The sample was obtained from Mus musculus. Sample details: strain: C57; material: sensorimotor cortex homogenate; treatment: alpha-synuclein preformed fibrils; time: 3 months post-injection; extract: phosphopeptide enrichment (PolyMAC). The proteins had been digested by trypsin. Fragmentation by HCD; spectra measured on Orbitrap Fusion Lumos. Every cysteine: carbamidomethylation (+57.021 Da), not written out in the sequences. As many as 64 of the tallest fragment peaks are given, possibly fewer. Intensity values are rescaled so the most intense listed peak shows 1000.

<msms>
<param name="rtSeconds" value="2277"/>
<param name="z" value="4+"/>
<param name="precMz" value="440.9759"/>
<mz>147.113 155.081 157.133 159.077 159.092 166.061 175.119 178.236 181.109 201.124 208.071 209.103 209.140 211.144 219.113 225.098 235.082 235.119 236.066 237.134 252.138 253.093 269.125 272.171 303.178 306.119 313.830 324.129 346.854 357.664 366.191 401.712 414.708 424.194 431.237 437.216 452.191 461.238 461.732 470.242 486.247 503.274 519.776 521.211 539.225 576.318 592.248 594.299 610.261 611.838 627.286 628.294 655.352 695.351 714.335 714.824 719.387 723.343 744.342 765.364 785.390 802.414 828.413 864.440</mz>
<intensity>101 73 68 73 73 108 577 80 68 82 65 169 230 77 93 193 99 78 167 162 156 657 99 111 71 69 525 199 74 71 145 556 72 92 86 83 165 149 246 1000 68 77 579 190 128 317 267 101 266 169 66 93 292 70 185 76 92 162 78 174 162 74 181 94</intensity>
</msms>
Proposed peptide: DHAGASALVHALDRGDR, 0.99
Modified residues: none
Calculated monoisotopic mass: 1759.8714 Da
Explained intensity: 77%
From protein: Ankyrin repeat domain 34A (Ankrd34a, B2RW11)
Location: 108-124
Organism: Mus musculus
Order not fixed by the main ion series: D1-H2, G4-A5, L12-D13, R14-D16
Annotation: int. AS at 159.077, y1+ at 175.119, int. HA-CO at 181.109, int. HA at 209.103, int. VH-CO at 209.140, a2+ at 225.098, b2-H2O+ at 235.082, int. VH at 237.134, y4++ at 252.138, b2+ at 253.093, b3-H2O+ at 306.119, y8+++ at 313.830, b3+ at 324.129, y9+++ at 346.854, y6++ at 366.191, y7++ at 401.712, a5+ at 424.194, int. HALD at 437.216, b5+ at 452.191, y8-H2O++ at 461.238, y8-NH3++ at 461.732, y8++ at 470.242, y4-NH3+ at 486.247, y4+ at 503.274, y9++ at 519.776, b6-H2O+ at 521.211, b6+ at 539.225, y10++ at 576.318, b7-H2O+ at 592.248, b7+ at 610.261, y11++ at 611.838, y12++ at 655.352, a8+ at 695.351, y14++ at 719.387, b8+ at 723.343, y7-NH3+ at 785.390, y7+ at 802.414